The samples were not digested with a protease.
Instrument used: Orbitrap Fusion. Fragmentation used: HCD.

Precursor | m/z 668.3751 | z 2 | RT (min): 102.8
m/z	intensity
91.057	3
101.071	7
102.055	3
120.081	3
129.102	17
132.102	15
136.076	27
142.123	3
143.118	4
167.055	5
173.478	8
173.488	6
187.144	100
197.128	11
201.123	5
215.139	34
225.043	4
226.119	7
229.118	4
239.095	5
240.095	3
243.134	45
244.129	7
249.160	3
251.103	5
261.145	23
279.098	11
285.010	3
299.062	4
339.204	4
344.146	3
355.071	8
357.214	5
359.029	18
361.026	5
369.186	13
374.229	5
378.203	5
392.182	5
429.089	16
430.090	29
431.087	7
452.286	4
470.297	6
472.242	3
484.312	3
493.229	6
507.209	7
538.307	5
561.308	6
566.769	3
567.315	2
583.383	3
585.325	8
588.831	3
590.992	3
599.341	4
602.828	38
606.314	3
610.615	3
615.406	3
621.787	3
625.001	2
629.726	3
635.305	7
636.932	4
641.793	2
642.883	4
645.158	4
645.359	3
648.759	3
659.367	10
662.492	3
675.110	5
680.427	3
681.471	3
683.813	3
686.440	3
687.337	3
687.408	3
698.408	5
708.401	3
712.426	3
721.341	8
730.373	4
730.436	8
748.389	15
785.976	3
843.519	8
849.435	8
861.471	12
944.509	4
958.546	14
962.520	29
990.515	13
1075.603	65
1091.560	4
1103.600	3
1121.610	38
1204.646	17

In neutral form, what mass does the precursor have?
1334.736 Da [(m/z − 1.00728) × 2].

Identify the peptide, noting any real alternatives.
TLYDLDKIIEL (firm)

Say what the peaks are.
imm(E) = 102.06; y1 = 132.10; imm(Y) = 136.08; a2 = 187.14; b2-18 = 197.13; int. DL-28 = 201.12; b2 = 215.14; int. DL = 229.12; y2-18 = 243.13; int. DK = 244.13; int. YD-28 = 251.10; y2 = 261.15; int. YD = 279.10; int. DLD = 344.15; int. LDK = 357.21; y3 = 374.23; b3 = 378.20; int. LYD = 392.18; int. LDKI = 470.30; int. DLDK = 472.24; int. KIIE = 484.31; b4 = 493.23; int. YDLD = 507.21; b9^2 = 538.31; y9^2 = 561.31; b10^2 = 602.83; b5 = 606.31; y5 = 615.41; prec-18^2 = 659.37; y6-18 = 712.43; b6 = 721.34; y6 = 730.44; y7 = 843.52; b7 = 849.44; b8-18 = 944.51; y8 = 958.55; b8 = 962.52; b9 = 1075.60; y9-18 = 1103.60; y9 = 1121.61; b10 = 1204.65

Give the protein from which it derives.
Cryptochrome-1 (CRY1, Q16526), residues 131 to 141.

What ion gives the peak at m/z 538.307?
Peak m/z 538.307 -> b9^2: the first 9 residues (TLYDLDKII), charge 2+.

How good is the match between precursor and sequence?
By calculation the m/z is 668.3739, which means an error of +1.7 ppm.